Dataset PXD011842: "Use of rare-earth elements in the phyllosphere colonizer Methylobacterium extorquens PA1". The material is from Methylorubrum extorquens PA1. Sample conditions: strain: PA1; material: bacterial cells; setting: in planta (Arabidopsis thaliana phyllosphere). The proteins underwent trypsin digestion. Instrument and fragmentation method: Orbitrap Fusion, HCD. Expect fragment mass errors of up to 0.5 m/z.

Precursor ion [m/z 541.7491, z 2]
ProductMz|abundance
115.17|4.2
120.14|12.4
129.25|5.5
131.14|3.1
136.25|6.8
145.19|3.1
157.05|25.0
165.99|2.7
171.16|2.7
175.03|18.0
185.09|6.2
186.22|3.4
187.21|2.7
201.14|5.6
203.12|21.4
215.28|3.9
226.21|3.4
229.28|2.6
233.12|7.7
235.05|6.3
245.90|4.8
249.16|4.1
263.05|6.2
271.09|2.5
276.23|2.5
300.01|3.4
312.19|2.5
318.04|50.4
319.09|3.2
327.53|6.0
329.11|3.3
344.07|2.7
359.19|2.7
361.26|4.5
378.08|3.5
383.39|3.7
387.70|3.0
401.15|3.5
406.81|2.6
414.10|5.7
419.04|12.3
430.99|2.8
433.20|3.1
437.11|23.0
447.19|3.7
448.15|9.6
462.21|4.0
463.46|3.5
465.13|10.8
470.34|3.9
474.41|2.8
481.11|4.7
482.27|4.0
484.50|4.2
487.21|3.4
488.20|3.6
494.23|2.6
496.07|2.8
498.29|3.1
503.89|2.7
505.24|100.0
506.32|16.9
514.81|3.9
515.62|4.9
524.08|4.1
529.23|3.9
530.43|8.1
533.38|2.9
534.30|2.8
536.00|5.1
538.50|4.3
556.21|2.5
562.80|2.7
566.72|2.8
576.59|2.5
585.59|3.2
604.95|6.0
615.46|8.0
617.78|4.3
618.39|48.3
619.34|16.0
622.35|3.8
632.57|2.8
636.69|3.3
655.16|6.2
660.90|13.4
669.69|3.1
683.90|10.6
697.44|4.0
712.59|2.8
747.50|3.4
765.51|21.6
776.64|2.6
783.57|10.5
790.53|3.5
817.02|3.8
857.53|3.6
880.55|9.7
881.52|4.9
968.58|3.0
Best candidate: SDDFLGSWR (99%)
Modifications: none
Molecular formula: C48H67N13O16
Calculated mass: 1081.4829 Da
Explained intensity: 55%
Protein's organism: Methylorubrum extorquens
Order not shown by the fragments: S1-D2, W8-R9
Peak annotations: 120.14 (immonium F), 157.05 (y1-H2O), 175.03 (y1 or a2), 185.09 (b2-H2O), 203.12 (b2), 300.01 (b3-H2O), 318.04 (b3), 361.26 (y2), 437.11 (a4), 447.19 (b4-H2O), 448.15 (y3), 465.13 (b4), 487.21 (y4-H2O), 505.24 (y4), 506.32 (y4 M+1), 618.39 (y5), 619.34 (y5 M+1), 765.51 (y6), 880.55 (y7), 881.52 (y7 M+1)